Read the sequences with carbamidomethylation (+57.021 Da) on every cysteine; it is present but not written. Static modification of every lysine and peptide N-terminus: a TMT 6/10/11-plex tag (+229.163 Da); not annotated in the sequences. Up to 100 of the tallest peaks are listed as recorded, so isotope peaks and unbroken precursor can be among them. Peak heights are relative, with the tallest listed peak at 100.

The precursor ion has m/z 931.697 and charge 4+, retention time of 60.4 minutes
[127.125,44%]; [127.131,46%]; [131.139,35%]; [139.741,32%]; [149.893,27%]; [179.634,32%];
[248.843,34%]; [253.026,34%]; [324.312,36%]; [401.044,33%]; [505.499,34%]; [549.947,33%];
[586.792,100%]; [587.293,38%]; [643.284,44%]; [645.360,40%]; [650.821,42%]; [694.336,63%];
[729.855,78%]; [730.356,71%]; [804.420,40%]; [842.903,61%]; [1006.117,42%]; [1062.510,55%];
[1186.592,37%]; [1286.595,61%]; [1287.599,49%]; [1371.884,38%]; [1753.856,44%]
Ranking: {"EQRGEEVDQSAPEQEQPATVSHEEEQASTIR": 0.90}
Molecular formula: C149[13C]4H244N45[15N]O62; Share of listed intensity explained: 59%; Backbone bonds with an ion: 8 of 30; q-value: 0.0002; Protein match: Band 4.1-like protein 3 (Epb41l3, Q9WV92); Residues: 747-777; Taxon: Mus musculus; Precursor neutral mass: 3722.759 Da
Explained peaks: 586.792 is b8²⁺, 729.855 is b11²⁺, 730.356 is b11²⁺ M+1, 694.336 is b10²⁺, 1286.595 is y11, 842.903 is b13²⁺, 1062.510 is y9, 1287.599 is y11 M+1, 127.131 is reporter, 127.125 is reporter, 650.821 is b9²⁺, 804.420 is y7, 587.293 is b8²⁺ M+1, 131.139 is reporter

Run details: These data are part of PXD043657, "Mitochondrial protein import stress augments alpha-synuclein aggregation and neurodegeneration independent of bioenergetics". Sample species: Mus musculus. Experimental condition: material: spinal cord, Triton X-100 insoluble fraction; extract: 0.5% Triton X-100 insoluble fraction. Proteolysis: trypsin. Which instrument? Orbitrap Fusion Lumos.